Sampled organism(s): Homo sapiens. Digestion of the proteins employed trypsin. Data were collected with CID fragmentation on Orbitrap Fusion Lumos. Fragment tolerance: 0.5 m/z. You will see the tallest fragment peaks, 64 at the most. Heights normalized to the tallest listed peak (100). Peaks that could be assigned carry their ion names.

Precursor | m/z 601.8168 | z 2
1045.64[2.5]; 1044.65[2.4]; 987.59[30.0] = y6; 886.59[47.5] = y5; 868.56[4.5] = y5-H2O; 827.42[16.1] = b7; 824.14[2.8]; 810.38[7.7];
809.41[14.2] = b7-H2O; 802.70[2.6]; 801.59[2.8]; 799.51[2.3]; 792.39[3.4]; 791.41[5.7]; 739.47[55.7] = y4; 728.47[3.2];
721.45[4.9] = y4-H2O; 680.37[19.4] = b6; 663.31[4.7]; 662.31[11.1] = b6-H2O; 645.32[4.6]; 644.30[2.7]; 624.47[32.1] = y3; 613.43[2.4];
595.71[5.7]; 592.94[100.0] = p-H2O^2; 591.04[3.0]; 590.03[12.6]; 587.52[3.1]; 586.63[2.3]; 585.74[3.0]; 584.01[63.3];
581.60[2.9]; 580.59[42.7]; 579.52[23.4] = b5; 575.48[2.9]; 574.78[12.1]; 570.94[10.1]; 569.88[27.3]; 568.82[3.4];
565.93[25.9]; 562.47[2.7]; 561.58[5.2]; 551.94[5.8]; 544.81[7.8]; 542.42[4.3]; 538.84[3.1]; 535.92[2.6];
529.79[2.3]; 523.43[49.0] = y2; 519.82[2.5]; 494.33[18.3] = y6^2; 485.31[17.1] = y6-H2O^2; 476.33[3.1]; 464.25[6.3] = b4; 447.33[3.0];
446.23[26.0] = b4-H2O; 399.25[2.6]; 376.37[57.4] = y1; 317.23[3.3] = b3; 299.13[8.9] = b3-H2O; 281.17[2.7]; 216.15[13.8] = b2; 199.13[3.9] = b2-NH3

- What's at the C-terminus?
  Lysine (K).

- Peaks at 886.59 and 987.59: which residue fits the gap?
  Taking the difference yields 101.00, in agreement with threonine (T), residue mass 101.05.

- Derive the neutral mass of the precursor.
  1201.619 Da, i.e. (m/z − 1.00728) × 2.

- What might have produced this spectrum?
  * NTTFDTFK[TMT6plex] (prob. 99%)

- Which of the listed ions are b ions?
  b2, b3, b4, b5, b6 and b7.

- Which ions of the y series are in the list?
  y1, y2, y3, y4, y5 and y6.